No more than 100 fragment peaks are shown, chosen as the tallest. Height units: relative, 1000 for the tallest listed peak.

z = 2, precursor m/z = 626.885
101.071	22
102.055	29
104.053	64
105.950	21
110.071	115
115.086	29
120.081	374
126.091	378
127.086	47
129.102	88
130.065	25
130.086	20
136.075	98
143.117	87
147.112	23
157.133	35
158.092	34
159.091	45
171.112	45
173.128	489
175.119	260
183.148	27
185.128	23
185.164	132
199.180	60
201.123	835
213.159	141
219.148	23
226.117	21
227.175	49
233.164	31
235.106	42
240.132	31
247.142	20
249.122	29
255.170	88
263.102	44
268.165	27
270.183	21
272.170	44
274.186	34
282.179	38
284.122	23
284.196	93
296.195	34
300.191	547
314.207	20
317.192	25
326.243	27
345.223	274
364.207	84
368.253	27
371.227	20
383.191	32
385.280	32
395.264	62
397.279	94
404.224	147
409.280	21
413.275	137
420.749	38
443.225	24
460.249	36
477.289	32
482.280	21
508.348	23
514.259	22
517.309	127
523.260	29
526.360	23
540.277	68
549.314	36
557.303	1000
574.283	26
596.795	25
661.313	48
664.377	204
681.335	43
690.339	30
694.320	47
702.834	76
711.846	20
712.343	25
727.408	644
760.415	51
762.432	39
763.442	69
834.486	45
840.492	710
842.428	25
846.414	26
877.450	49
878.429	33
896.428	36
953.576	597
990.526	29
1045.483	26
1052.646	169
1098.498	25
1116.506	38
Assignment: SLVLLK(+42.01)PDAVR (prob. 0.99)
Modified residues: acetylation on K6 | Share of listed intensity explained: 71% | Bonds covered: 9 of 10 | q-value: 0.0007 | From protein: Nucleoside diphosphate kinase (ndk, P50589) | Location: 5-15 | Stretches of unproven order: S1-L2
Peak labels:
126.091	imm. K(ac)-NH3
143.117	imm. K(ac)
158.092	y1-NH3
171.112	int(AV)
173.128	a2
175.119	y1
185.164	int(LV-CO)
199.180	int(LL-CO)
201.123	b2
213.159	int(LV)
227.175	int(LL)
268.165	int(K(+42.01)P)
274.186	y2
282.179	b3-H2O
284.122	int(PDA)
284.196	int(LK(+42.01))
300.191	b3
326.243	int(LVL)
345.223	y3
364.207	y6++
383.191	int(K(+42.01)PD)
385.280	a4
395.264	b4-H2O
397.279	int(LLK(+42.01))
413.275	b4
420.749	y7++
443.225	y4-NH3
460.249	y4
477.289	y8++
508.348	b5-H2O
526.360	b5
540.277	y5-NH3
557.303	y5
727.408	y6
840.492	y7
953.576	y8
1052.646	y9

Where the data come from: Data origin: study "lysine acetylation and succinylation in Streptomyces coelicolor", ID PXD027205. The sample under study is from Streptomyces coelicolor. The study maps lysine acetylation and succinylation in Streptomyces coelicolor and tests how deleting the sirtuin-type deacylases CobB1 and CobB2 changes them. Wild type was profiled for the acetylome, and wild type, ∆SccobB1 and ∆SccobB2 were quantified in three biological replicates after antibody enrichment of acetylated or succinylated peptides. Sample details: strain: M145; material: mycelium cells; medium: TSB with 50 mM glucose; time: log phase, 2 days. enzyme=trypsin. Spectra were acquired by HCD fragmentation; the instrument was Q Exactive HF-X.